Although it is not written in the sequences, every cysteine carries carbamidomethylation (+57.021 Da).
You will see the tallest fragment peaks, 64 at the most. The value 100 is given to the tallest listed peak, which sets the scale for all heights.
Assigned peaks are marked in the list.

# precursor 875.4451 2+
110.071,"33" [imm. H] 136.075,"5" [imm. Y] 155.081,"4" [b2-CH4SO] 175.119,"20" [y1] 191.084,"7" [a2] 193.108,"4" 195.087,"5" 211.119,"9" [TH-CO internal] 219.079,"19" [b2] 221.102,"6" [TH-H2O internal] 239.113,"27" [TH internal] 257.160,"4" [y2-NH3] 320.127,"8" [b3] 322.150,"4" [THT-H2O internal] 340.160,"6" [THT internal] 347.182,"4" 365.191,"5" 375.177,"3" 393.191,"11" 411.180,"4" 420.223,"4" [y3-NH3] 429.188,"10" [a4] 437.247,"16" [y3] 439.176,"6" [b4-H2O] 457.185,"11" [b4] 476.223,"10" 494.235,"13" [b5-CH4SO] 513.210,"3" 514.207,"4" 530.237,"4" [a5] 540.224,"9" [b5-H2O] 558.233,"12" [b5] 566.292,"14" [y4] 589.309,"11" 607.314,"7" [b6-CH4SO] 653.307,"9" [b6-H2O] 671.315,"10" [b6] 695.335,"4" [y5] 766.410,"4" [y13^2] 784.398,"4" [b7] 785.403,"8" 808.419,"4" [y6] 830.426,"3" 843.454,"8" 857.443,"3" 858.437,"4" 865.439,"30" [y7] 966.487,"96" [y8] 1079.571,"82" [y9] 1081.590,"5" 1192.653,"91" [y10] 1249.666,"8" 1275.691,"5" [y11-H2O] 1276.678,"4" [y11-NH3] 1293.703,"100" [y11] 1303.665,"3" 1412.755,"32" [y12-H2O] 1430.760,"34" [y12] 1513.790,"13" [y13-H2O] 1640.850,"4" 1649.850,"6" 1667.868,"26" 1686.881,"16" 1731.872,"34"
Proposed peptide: M[Oxidation]ATHTLITGLEEYVR
Match confidence: very strong
PTMs: oxidation on M1
Molecular formula: C76H124N20O25S
Matched intensity: 80%
Cleavages seen: 12 of 14
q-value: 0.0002
Neutral mass: 1748.876 Da
Order not shown by the fragments: M1-A2, Y13-V14

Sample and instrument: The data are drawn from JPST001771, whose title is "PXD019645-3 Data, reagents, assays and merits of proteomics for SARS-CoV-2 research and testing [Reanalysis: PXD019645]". Digest: trypsin. The mass spectrometer used for acquisition was Orbitrap Fusion Lumos.